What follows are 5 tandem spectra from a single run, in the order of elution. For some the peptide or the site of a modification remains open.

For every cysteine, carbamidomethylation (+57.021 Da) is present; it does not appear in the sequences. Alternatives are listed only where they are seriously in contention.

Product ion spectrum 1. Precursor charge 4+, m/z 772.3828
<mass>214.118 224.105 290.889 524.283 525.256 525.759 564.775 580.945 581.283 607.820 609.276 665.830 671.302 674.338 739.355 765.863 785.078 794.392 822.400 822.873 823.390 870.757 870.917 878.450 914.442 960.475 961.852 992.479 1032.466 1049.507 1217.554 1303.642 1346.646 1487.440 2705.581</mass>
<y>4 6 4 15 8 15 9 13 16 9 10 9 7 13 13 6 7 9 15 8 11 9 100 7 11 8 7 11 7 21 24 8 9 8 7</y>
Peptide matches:
1. RESLTSFGNGPLSPGGPSKPGGGGGGPGSSSTSR 60%
Fragment annotation:
m/z 870.917: y_21²⁺
m/z 1217.554: y_15
m/z 1049.507: b_10
m/z 581.283: y_21³⁺ M+1
m/z 822.400: y_20²⁺
m/z 524.283: int(PGGPSK)
m/z 580.945: y_21³⁺
m/z 674.338: b_6
m/z 992.479: b_9
m/z 914.442: y_22²⁺
m/z 609.276: y_15²⁺
m/z 1346.646: b_13
m/z 564.775: b_11-H2O²⁺
m/z 525.256: b_10²⁺
m/z 878.450: b_8
m/z 1032.466: b_10-NH3

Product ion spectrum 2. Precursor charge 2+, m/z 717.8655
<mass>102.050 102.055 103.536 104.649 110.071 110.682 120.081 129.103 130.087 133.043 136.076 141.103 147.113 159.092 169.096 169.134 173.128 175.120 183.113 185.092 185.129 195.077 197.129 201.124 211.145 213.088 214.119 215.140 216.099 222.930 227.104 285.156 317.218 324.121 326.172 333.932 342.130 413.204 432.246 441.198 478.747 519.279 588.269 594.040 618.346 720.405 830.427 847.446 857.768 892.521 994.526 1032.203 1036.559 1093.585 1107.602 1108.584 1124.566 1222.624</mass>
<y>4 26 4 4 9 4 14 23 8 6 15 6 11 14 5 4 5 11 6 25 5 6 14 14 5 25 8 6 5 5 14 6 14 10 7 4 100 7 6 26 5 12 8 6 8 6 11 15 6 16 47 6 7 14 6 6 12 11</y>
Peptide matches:
1. DPEVFQTVSDGLK 99%
Molecular formula: C63H99N15O23; Mass error: +8.8 ppm; Bonds covered: 9 of 12; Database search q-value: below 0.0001; Species: Mus musculus; Order not fixed by the main ion series: D1-P2, Q6-T7, G11-L12
Fragment annotation:
m/z 342.130: b_3
m/z 994.526: y_9
m/z 441.198: b_4
m/z 102.055: imm(E)
m/z 185.092: a_2
m/z 213.088: b_2
m/z 129.103: y_1-H2O
m/z 847.446: y_8
m/z 1093.585: y_10
m/z 201.124: int(TV)
m/z 227.104: int(PE)
m/z 120.081: imm(F)
m/z 317.218: y_3
m/z 519.279: y_5
m/z 1222.624: y_11
m/z 830.427: y_8-NH3
m/z 147.113: y_1
m/z 324.121: b_3-H2O
m/z 130.087: y_1-NH3
m/z 588.269: b_5
m/z 618.346: y_6
m/z 326.172: int(PEV)
m/z 413.204: a_4
m/z 432.246: y_4
m/z 195.077: b_2-H2O
m/z 183.113: int(TV-H2O)
m/z 173.128: int(TV-CO)

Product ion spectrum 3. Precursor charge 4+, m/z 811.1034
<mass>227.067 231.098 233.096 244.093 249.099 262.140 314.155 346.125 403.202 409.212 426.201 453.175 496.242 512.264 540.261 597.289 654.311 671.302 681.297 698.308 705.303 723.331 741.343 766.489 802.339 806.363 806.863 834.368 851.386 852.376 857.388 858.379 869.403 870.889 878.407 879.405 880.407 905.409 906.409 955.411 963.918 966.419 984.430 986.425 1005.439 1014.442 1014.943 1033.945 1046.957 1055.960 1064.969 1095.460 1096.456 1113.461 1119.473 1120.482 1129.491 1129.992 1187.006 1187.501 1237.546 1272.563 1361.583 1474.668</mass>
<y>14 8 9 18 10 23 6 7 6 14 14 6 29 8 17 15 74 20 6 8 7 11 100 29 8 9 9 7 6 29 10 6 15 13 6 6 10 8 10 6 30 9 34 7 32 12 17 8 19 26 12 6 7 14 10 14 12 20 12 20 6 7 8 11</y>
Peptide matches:
1. MTVAHMWFDNQIHEADTTEDQSGTSFDK 99%
Molecular formula: C138H201N37O50S2; Mass error: +2.5 ppm; Bonds covered: 22 of 27; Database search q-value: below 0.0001; Species: Mus musculus; Order not fixed by the main ion series: M1-T2, V3-A4, F8-D9, N10-Q11, D27-K28
Fragment annotation:
m/z 741.343: y_7
m/z 654.311: y_6
m/z 984.430: y_9
m/z 1005.439: b_17-H2O²⁺
m/z 963.918: b_16²⁺
m/z 852.376: y_8-NH3
m/z 496.242: y_4
m/z 1055.960: b_18-H2O²⁺
m/z 262.140: y_2
m/z 1187.501: b_20²⁺ M+1
m/z 1129.992: b_19²⁺ M+1
m/z 671.302: b_6
m/z 244.093: int(DQ)
m/z 1014.943: b_17²⁺ M+1
m/z 540.261: b_5
m/z 869.403: y_8
m/z 597.289: y_5
m/z 1120.482: b_19-H2O²⁺
m/z 409.212: y_3
m/z 426.201: y_8-H2O²⁺
m/z 870.889: b_14²⁺
m/z 1064.969: b_18²⁺
m/z 1187.006: b_20²⁺
m/z 1014.442: b_17²⁺
m/z 1129.491: b_19²⁺
m/z 1474.668: b_12
m/z 723.331: y_7-H2O
m/z 857.388: b_7
m/z 906.409: b_15²⁺
m/z 1119.473: b_9
m/z 806.863: b_13²⁺ M+1
m/z 233.096: b_2
m/z 966.419: y_9-H2O
m/z 806.363: b_13²⁺
m/z 1361.583: b_11
m/z 512.264: a_5
m/z 231.098: int(TE)
m/z 346.125: int(TED)
m/z 1096.456: y_10-NH3
m/z 314.155: b_3-H2O
m/z 851.386: y_8-H2O
m/z 955.411: b_16-NH3²⁺
m/z 1095.460: y_10-H2O
m/z 681.297: b_11²⁺
m/z 403.202: b_4
m/z 453.175: int(HEAD)

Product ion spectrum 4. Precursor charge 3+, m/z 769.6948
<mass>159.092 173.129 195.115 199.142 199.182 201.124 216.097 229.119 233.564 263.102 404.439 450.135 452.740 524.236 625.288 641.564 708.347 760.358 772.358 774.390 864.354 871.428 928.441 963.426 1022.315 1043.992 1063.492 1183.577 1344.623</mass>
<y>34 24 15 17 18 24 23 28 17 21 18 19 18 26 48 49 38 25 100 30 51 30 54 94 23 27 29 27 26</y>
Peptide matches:
1. WGEAGAEYVVESTGVFTTM(ox)EK 90%
Molecular formula: C102H151N23O36S; Mass error: +9.2 ppm; Bonds covered: 7 of 20; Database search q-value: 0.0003; Order not fixed by the main ion series: W1-Y8, V10-T13, T18-K21
Fragment annotation:
m/z 772.358: y_6
m/z 963.426: b_9
m/z 928.441: y_8
m/z 864.354: b_8
m/z 625.288: y_5
m/z 159.092: imm(W)
m/z 871.428: y_7
m/z 229.119: int(VE)
m/z 524.236: y_4
m/z 1344.623: y_12
m/z 201.124: int(VE-CO)

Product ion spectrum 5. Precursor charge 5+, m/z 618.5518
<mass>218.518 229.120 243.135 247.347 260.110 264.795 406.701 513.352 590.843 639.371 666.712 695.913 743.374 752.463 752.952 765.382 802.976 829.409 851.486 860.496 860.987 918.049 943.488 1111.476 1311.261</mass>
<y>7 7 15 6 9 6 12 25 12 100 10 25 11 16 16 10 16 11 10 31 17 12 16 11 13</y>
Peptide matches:
1. KEGNASGVSLLEALDTILPPTRPTDKPLR 90%
Molecular formula: C135H230N38O44; Mass error: +9.6 ppm; Bonds covered: 9 of 28; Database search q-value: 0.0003; Species: Mus musculus; Order not fixed by the main ion series: K1-V8, S9-L10, L11-L14, P20-D25, K26-R29
Fragment annotation:
m/z 639.371: y_11²⁺
m/z 860.496: y_15²⁺
m/z 695.913: y_12²⁺
m/z 513.352: y_4
m/z 752.463: y_13²⁺
m/z 802.976: y_14²⁺
m/z 943.488: b_10
m/z 243.135: int(LE)
m/z 590.843: y_10²⁺
m/z 406.701: b_9-H2O²⁺
m/z 743.374: b_8
m/z 851.486: y_15-H2O²⁺
m/z 229.120: int(LD)

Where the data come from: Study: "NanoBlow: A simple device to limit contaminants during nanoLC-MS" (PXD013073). Origin (species): Mus musculus. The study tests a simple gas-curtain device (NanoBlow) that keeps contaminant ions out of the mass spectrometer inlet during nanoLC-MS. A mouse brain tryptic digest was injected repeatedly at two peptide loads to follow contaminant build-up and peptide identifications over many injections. Conditions of this sample: material: brain tryptic digest; dose: 100 ng peptide injected. Cleavage enzyme: trypsin. The fragmentation method was HCD, and the measurements were made on Q Exactive.